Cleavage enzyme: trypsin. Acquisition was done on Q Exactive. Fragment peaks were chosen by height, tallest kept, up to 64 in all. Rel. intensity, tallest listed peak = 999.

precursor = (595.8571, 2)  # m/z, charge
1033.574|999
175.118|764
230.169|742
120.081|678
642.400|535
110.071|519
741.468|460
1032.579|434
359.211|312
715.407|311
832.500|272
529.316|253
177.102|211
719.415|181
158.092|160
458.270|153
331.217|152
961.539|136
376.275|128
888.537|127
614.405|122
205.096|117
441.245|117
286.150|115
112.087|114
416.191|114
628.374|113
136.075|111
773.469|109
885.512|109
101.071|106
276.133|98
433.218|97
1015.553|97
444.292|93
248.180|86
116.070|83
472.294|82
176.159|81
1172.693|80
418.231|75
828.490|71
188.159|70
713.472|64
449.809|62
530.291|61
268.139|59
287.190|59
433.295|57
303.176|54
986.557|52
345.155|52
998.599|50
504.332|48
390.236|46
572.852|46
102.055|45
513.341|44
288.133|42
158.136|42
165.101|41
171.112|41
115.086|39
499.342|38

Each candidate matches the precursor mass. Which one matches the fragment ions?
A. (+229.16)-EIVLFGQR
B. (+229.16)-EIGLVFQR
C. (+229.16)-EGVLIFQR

Result: B, (+229.16)-EIGLVFQR. Number of matched b and y ions: 7 for A, 10 for B and 7 for C.

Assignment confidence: 0.99
Fragment ions:
y1 175.12
tag ion 230.17
imm(F) 120.08
b4 642.40
b5 741.47
b1 359.21
y7 832.50
b3 529.32
y6 719.42
y1-NH3 158.09
a1 331.22
b6 888.54
a4 614.41
y2-NH3 286.15
imm(R-NH3) 112.09
imm(Q) 101.07
y3-NH3 433.22
b2 472.29
a5 713.47
y2 303.18
imm(E) 102.06